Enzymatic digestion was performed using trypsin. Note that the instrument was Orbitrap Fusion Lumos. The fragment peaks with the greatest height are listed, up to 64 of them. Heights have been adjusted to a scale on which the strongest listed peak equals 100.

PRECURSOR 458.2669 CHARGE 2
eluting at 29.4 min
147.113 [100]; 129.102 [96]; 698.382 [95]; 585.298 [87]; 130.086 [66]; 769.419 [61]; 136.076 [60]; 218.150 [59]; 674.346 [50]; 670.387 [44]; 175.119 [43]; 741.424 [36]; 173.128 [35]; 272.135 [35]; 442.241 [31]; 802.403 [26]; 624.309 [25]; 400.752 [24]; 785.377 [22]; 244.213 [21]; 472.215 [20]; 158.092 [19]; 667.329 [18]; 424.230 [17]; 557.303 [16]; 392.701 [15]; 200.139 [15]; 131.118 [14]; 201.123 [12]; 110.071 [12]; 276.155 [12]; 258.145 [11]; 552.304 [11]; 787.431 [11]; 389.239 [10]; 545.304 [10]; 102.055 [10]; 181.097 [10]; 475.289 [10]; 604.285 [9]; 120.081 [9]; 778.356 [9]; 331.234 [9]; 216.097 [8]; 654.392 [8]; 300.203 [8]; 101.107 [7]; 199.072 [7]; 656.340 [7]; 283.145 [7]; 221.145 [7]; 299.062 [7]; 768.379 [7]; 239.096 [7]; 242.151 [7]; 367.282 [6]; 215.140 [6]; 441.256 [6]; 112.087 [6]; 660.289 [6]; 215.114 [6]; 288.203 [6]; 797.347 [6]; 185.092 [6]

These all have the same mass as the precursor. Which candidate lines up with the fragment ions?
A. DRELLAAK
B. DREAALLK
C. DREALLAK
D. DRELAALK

C, peptide DREALLAK.

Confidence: confident, 99%
Fragment matches:
* 147.113 = y1
* 218.150 = y2
* 331.234 = y3
* 400.752 = y7++
* 272.135 = b2
* 472.215 = b4
* 585.298 = b5
* 698.382 = b6
* 769.419 = b7
* 129.102 = y1-H2O
* 130.086 = y1-NH3
* 200.139 = y2-H2O
* 201.123 = y2-NH3
* 557.303 = a5
* 670.387 = a6
* 741.424 = a7
* 101.107 = Imm-K
* 102.055 = Imm-E
* 112.087 = Imm-R-NH3